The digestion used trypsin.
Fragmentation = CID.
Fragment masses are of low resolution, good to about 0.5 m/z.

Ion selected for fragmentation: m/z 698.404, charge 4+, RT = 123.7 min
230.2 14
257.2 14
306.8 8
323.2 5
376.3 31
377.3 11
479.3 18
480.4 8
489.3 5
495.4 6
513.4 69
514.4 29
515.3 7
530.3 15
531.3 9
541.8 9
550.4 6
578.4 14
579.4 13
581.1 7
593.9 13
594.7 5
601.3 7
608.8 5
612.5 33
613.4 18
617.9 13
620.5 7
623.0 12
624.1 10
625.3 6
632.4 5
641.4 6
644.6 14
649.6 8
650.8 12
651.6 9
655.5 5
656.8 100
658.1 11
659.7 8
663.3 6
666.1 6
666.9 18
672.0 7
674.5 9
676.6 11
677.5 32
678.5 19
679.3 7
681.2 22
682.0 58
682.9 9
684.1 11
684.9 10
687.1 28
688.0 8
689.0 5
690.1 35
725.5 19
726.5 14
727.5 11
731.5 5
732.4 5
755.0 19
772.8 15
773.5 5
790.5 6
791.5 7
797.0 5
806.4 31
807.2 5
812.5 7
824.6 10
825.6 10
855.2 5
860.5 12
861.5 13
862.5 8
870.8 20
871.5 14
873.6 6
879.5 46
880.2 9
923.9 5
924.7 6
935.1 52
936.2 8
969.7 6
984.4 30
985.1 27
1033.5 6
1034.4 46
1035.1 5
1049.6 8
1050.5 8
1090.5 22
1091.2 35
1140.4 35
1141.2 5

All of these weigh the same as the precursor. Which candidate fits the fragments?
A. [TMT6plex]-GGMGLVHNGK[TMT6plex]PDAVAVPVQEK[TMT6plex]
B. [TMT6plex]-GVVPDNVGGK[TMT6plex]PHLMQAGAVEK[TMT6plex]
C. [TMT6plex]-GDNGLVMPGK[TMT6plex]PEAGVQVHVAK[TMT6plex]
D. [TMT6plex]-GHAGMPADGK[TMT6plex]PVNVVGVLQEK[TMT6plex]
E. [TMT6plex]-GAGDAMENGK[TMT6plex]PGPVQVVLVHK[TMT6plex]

E, namely [TMT6plex]-GAGDAMENGK[TMT6plex]PGPVQVVLVHK[TMT6plex]. Matched b and y fragment ions: 6 for A, 7 for B, 7 for C, 7 for D and 20 for E.

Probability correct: 0.99
Fragment assignments: {"y3²⁺": 306.8, "y1": 376.3, "y1 M+1": 377.3, "y2-H2O": 495.4, "y2": 513.4, "y2 M+1": 514.4, "b4": 530.3, "b5": 601.3, "y3": 612.5, "y4": 725.5, "b6": 732.4, "b12²⁺": 772.8, "y5": 824.6, "b7": 861.5, "b7 M+1": 862.5, "b14²⁺": 870.8, "y12²⁺": 880.2, "b16²⁺": 984.4, "b18²⁺": 1090.5}